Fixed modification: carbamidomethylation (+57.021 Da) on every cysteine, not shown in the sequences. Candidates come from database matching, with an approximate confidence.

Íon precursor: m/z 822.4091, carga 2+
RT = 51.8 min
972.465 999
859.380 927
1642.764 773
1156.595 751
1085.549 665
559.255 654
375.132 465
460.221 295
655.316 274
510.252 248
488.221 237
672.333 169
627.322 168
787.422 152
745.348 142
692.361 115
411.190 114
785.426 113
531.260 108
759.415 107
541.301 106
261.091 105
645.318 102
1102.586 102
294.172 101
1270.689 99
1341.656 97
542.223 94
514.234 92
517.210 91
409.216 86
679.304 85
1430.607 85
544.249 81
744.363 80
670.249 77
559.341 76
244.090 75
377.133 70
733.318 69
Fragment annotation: 510.252: y4; 744.363: y6; 859.380: y7; 972.465: y8; 1085.549: y9; 1156.595: y10; 692.361: y12(2+); 261.091: b2; 375.132: b3; 488.221: b4; 559.255: b5; 672.333: b6; 785.426: b7; 542.223: b5-17; 655.316: b6-17; 460.221: a4; 531.260: a5
Candidate: MENLALIDSFSEFK
Certainty: 99%
Formula: C74H114N16O24S | Precursor error: +7.5 ppm | Matched intensity: 68% | Bonds covered: 8 of 13 | From protein: Transcription termination/antitermination protein NusA (nusA, A0A1M5G7I2) | Protein positions: 1-14 | Species: Flavobacterium johnsoniae | Observed mass: 1642.804 Da

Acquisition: The analysed material came from Flavobacterium johnsoniae. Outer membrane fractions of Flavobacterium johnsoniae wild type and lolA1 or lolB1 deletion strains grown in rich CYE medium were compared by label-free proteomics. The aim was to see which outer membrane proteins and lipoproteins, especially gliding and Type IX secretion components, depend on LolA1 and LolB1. The protease here was trypsin. Instrument of acquisition: timsTOF Pro.